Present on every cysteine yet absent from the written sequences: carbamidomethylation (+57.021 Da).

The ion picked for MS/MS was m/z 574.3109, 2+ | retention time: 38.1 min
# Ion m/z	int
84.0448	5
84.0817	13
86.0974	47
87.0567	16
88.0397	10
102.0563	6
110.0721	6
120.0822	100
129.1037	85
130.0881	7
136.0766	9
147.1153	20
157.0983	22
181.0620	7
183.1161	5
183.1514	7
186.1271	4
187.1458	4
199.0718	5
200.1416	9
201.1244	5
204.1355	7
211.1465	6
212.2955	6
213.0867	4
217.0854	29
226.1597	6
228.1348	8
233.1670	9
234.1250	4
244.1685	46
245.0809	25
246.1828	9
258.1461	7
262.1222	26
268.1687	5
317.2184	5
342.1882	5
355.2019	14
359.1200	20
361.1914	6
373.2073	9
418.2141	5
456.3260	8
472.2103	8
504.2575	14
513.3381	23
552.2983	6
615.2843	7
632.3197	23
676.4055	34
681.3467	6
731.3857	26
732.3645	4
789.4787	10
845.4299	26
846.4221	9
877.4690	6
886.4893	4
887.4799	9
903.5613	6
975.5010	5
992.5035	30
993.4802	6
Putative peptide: DENLYGPIVK
ID confidence: 99%
Also possible: nothing close
Mods: none
Elemental formula: C52H82N12O17
Precursor error: +13.2 ppm
Cleavages seen: 7 of 9
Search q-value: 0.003
Protein match: Protein O-glucosyltransferase 2 (POGLUT2, Q6UW63)
Location: 343-352
Organism: Homo sapiens
Observed mass: 1146.607 Da
Residues whose order the peaks leave open: D1-E2, P7-I8
Peaks accounted for: 84.0448 -> Imm-E-18, 84.0817 -> Imm-K-17, 86.0974 -> Imm-L/I, 87.0567 -> Imm-N, 88.0397 -> a1, 102.0563 -> Imm-E, 129.1037 -> y1-18, 130.0881 -> y1-17, 136.0766 -> Imm-Y, 147.1153 -> y1, 217.0854 -> a2, 245.0809 -> b2, 246.1828 -> y2, 268.1687 -> int. GPI, 359.1200 -> b3, 456.3260 -> y4, 472.2103 -> b4, 513.3381 -> y5, 676.4055 -> y6, 789.4787 -> y7, 886.4893 -> y8-17

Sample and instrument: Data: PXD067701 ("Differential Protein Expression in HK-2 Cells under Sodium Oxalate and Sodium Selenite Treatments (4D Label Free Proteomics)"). The biological source of the sample is Homo sapiens. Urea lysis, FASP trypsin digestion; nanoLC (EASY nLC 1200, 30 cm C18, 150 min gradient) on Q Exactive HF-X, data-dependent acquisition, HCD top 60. Sample conditions: strain: HK-2; material: cells; treatment: sodium oxalate. Peptides were produced with trypsin as the protease. Fragment ions were generated by HCD.